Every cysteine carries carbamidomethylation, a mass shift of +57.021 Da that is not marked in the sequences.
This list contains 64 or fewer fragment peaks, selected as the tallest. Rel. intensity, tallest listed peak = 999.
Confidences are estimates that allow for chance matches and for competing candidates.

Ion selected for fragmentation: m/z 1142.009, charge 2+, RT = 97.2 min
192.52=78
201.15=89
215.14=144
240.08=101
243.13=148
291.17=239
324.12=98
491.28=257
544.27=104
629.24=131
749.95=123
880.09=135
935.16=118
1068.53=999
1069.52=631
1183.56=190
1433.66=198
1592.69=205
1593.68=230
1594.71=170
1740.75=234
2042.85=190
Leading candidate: LEETAFCSYNPESTYSLSGK
P(correct): 0.90
Next best: none
Molecular formula: C99H147N23O37S | Monoisotopic mass: 2282.0049 Da | Matched intensity: 44% | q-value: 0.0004 | Measured neutral mass: 2282.003 Da
Ion assignments:
- 215.14: a2
- 243.13: b2
- 291.17: y3
- 491.28: y5
- 544.27: b5
- 1068.53: y10
- 1592.69: y14

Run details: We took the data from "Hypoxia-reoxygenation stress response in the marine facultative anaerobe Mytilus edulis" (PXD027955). The analysed material came from Mytilus edulis. Conditions of this sample: material: digestive gland mitochondria; extract: phosphoprotein enrichment; treatment: normoxic control. Digested with trypsin. Measurements were performed with Q Exactive as the instrument.